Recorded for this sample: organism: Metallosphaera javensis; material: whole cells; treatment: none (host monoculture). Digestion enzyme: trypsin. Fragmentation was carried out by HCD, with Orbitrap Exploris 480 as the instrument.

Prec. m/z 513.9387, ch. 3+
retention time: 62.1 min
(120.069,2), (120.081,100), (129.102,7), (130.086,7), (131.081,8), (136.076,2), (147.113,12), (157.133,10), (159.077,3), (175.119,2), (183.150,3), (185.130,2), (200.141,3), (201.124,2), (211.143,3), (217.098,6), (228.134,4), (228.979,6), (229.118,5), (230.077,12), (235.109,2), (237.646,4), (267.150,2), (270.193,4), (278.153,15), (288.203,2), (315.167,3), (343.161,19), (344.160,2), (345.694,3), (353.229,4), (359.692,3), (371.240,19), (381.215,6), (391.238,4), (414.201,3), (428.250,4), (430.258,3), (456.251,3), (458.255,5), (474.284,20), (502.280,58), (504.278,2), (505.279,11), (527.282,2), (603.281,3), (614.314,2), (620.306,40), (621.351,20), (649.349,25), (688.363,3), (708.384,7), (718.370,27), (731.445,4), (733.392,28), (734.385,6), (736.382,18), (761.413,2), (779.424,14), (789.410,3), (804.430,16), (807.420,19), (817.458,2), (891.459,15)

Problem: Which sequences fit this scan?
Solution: {"RLTMFSAIDNLMK": 0.99}

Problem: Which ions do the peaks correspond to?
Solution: 147.113 -> y1 | 278.153 -> y2 | 391.238 -> y3 | 505.279 -> y4 | 620.306 -> y5 | 733.392 -> y6 | 804.430 -> y7 | 891.459 -> y8 | 270.193 -> b2 | 371.240 -> b3 | 502.280 -> b4 | 649.349 -> b5 | 736.382 -> b6 | 807.420 -> b7 | 129.102 -> y1-H2O | 130.086 -> y1-NH3 | 603.281 -> y5-NH3 | 353.229 -> b3-H2O | 718.370 -> b6-H2O | 359.692 -> b6-H2O 2+ | 789.410 -> b7-H2O | 474.284 -> a4 | 621.351 -> a5 | 708.384 -> a6 | 779.424 -> a7 | 131.081 -> internal-SA-CO | 157.133 -> internal-AI-CO | 159.077 -> internal-SA | 185.130 -> internal-AI | 200.141 -> internal-NL-CO | 201.124 -> internal-ID-CO | 217.098 -> internal-FS-H2O | 228.134 -> internal-NL | 229.118 -> internal-ID | 230.077 -> internal-DN | 235.109 -> internal-FS | 343.161 -> internal-IDN | 414.201 -> internal-AIDN | 120.081 -> immonium F

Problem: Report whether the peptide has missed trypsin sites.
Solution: 1 skipped, after R1.